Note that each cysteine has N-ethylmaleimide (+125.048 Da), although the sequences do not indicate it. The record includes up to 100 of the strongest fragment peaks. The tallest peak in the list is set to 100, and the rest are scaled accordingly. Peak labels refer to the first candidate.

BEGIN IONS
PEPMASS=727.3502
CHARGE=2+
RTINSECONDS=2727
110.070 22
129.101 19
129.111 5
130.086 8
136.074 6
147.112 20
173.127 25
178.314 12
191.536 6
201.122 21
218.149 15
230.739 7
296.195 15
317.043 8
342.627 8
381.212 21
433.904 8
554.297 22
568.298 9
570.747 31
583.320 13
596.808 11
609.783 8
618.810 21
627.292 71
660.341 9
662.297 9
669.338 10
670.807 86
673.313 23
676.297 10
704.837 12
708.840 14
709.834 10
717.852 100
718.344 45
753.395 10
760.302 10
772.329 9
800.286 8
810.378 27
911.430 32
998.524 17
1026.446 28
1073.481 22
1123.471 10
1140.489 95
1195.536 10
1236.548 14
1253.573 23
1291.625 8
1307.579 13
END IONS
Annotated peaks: 147.11 y1; 218.15 y2; 381.21 y3; 673.31 y5; 810.38 y6; 911.43 y7; 1026.45 y8; 1140.49 y9; 570.75 y9++; 1253.57 y10; 627.29 y10++; 670.81 y11++; 201.12 b2; 1073.48 b9; 1236.55 b10; 1307.58 b11; 129.10 y1-H2O; 130.09 y1-NH3; 1123.47 y9-NH3; 662.30 y11-NH3++; 296.20 b3-H2O; 173.13 a2; 718.34 prec-H2O++; 110.07 immonium H; 136.07 immonium Y
Proposed peptide: LSINDTHYEYAK (high)
Modifications: none; Chemical formula: C65H96N16O22; Theoretical neutral mass: 1452.6885 Da; Cleavages seen: 10 of 11; Specificity: one end was not made by the enzyme; Residues the ladder does not order: Y8-E9

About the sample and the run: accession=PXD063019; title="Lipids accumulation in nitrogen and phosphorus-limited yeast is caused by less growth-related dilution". Organisms in this study: Yarrowia lipolytica and Rhodotorula toruloides. Recorded for this sample: strain: IFO0880; material: cells; method: label-free data-dependent acquisition, Orbitrap Fusion Lumos. Proteins were digested with trypsin. Dissociation method: HCD.